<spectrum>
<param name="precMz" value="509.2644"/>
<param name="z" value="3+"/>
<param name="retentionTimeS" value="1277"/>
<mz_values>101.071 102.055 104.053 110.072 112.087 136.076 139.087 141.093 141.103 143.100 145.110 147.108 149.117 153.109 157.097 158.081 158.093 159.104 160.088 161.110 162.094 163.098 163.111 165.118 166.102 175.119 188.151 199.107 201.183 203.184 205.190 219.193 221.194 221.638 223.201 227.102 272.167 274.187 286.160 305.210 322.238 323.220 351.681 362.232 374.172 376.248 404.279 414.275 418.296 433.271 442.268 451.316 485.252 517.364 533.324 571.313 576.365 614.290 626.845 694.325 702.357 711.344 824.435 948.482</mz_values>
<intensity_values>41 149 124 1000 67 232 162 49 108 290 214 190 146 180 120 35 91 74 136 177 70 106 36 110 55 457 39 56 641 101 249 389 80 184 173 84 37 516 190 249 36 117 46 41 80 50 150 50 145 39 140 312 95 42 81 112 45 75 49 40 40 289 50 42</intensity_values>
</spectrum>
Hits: {"(+304.21)-HEMLPEFYR": "99%"}
Matched intensity: 39%
Bonds covered: 7 of 8
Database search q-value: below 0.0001
Species: Acanthochromis polyacanthus
Observed mass: 1524.771 Da
Residues whose order the peaks leave open: F7-Y8
Peak identities:
ion	m/z
y1 +R	175.119
y3 +FY	485.252
y4 +E	614.290
y5 +P	711.344
y6 +L	824.435
b1 +(+304.21)-H	442.268
b1²⁺	221.638
b2 +E	571.313
b2²⁺	286.160
b3 +M	702.357
b3²⁺	351.681
y1-NH3	158.093
y5-NH3	694.325
a1	414.275
internal-EML	374.172
Imm-E	102.055
Imm-M	104.053
Imm-H	110.072
Imm-R-NH3	112.087
Imm-Y	136.076
cleaved tag	305.210

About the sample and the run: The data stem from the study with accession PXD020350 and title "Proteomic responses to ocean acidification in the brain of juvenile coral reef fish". Species of origin: Acanthochromis polyacanthus. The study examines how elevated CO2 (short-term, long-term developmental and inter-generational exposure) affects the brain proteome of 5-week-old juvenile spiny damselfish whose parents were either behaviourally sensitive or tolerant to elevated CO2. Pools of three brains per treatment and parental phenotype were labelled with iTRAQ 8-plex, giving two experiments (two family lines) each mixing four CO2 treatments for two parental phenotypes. Sample conditions: material: whole brain; time: juvenile, 5 weeks old; extract: protein, tryptic peptides, SCX fractionated; mixed channels: control and elevated CO2 (short-term, long-term, inter-generational) for sensitive and tolerant parental phenotypes. Cleaved with trypsin. The mass spectrometer used for acquisition was Q Exactive HF.